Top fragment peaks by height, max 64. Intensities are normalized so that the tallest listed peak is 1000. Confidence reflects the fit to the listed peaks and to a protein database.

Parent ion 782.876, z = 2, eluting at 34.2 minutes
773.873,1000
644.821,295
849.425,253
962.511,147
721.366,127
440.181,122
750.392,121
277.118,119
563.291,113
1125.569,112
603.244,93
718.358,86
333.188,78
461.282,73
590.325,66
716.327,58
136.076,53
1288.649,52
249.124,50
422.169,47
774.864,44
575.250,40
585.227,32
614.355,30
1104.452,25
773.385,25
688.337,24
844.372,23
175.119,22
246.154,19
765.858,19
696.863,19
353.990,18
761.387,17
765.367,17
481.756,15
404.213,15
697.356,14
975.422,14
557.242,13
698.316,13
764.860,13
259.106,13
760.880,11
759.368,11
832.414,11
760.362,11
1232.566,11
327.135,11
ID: EFYYIQMEKSAR
Confidence in the match: very strong
Lower-ranked matches: -
Modified residues: none | Matched intensity: 87% | Order not shown by the fragments: none
Identified fragments:
  175.119 y1
  246.154 y2
  333.188 y3
  461.282 y4
  590.325 y5
  721.366 y6
  849.425 y7
  962.511 y8
  481.756 y8^2+
  1125.569 y9
  563.291 y9^2+
  1288.649 y10
  644.821 y10^2+
  718.358 y11^2+
  277.118 b2
  440.181 b3
  603.244 b4
  716.327 b5
  975.422 b7
  1232.566 b9
  259.106 b2-H2O
  422.169 b3-H2O
  585.227 b4-H2O
  698.316 b5-H2O
  249.124 a2
  575.250 a4
  688.337 a5
  773.873 parent-H2O^2+
  327.135 int. YY
  136.076 immonium Y

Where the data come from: Recorded for this sample: run type: standard. Fragmentation | HCD. Origin: chemical peptide synthesis.